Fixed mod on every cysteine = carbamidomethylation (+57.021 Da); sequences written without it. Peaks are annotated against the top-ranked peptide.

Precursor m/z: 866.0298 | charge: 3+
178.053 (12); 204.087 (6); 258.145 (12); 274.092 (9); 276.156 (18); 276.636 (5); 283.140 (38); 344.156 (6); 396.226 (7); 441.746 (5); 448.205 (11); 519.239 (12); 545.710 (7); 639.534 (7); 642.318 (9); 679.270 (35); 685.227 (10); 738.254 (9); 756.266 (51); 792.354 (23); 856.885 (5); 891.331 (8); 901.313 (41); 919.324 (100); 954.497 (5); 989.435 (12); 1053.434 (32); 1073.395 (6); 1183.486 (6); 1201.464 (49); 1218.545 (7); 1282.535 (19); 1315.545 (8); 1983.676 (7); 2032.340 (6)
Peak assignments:
276.156 y2
448.205 y4
519.239 y5
679.270 y6
792.354 y7
1053.434 y9
1282.535 y11
685.227 b5
756.266 b6
919.324 b7
1073.395 b9
1201.464 b10
258.145 y2-18
989.435 y9-64
1218.545 y11-64
738.254 b6-18
901.313 b7-18
891.331 a7
283.140 internal-PGQ
344.156 internal-TQN
396.226 internal-PGQI
What it could be:
- EECEHAYPGQITQNM[Oxidation]LCAGDEK [near certain, 99%]
Modifications: oxidation on M15
Mass error: -0.0 ppm
Source protein: Kallikrein-6 (KLK6, Q92876)
Residues: 166-187
Precursor neutral mass: 2595.068 Da
Residues the ladder does not order: E1-H5, P8-G9, T12-Q13, N14-M15, G19-D20, E21-K22

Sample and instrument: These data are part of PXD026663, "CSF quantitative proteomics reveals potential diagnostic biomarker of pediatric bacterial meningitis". The analysed material came from Homo sapiens. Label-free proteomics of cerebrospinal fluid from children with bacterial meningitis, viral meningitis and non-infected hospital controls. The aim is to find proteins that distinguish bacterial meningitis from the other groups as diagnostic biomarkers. Sample details: material: cerebrospinal fluid. Protease: trypsin. Spectra were acquired on Q Exactive. These are deconvoluted peaks, so an ion of higher charge, the precursor included, can appear at its 1+ m/z.